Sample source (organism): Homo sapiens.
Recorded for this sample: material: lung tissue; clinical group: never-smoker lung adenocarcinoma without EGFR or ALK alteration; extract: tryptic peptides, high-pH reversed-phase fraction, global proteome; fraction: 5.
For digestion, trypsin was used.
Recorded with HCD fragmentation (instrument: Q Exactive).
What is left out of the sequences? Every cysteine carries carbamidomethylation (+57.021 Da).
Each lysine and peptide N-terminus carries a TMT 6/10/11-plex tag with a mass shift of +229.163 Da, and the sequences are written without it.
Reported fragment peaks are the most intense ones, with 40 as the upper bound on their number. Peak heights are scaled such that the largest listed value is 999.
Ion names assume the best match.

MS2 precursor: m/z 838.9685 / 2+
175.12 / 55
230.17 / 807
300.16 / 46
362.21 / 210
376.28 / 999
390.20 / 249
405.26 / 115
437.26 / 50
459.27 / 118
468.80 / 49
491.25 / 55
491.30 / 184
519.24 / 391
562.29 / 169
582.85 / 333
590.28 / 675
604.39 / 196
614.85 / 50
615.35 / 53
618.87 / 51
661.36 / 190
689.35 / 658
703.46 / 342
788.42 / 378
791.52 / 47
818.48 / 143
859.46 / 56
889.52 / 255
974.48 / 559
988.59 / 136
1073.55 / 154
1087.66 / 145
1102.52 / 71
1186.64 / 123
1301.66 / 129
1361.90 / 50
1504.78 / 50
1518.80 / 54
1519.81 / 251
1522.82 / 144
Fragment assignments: 376.28 = y1 +K; 491.30 = y2 +D; 604.39 = y3 +L; 703.46 = y4 +V; 818.48 = y5 +D; 889.52 = y6 +A; 988.59 = y7 +V; 1087.66 = y8 +V; 390.20 = b1 +C; 519.24 = b2 +E; 590.28 = b3 +A; 689.35 = b4 +V; 788.42 = b5 +V; 859.46 = b6 +A; 974.48 = b7 +D; 1073.55 = b8 +V; 1186.64 = b9 +L; 1301.66 = b10 +D; 362.21 = a1; 491.25 = a2; 562.29 = a3; 661.36 = a4; 300.16 = int EAV; 230.17 = tag ion
Candidate peptides:
1) CEAVVADVLDK (confidence 0.99)
Mods: only the fixed ones; Elemental formula: C67[13C]8H127N15[15N]2O23S; Precursor error: +0.2 ppm; Explained intensity: 82%; Cleavages seen: 10 of 10; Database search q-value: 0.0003; Protein match: Peroxisomal multifunctional enzyme type 2 (HSD17B4, P51659); Residues: 425-435; Species: Homo sapiens; Neutral mass: 1675.922 Da